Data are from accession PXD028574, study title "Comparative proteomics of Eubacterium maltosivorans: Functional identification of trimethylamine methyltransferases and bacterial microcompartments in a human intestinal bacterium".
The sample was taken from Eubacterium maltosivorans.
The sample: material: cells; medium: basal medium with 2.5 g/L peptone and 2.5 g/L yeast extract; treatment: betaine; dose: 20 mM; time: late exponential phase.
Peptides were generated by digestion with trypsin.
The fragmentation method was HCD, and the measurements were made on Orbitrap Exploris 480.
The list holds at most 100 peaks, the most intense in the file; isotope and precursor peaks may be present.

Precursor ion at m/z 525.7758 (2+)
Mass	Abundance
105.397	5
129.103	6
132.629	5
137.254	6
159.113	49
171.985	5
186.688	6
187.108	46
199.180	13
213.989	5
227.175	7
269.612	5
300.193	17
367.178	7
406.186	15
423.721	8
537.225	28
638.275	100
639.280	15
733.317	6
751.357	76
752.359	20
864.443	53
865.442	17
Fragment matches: 406.186 (y_3) | 537.225 (y_4) | 638.275 (y_5) | 751.357 (y_6) | 864.443 (y_7) | 187.108 (b_2) | 300.193 (b_3) | 367.178 (y_6-H2O 2+) | 423.721 (y_7-H2O 2+) | 159.113 (a_2) | 199.180 (internal IL-CO) | 227.175 (internal IL) | 639.280 (y_5 iso1) | 752.359 (y_6 iso1) | 865.442 (y_7 iso1)
Putative peptide: SVILTMGC[+71.0371]R (70%)
Measured neutral mass: 1049.537 Da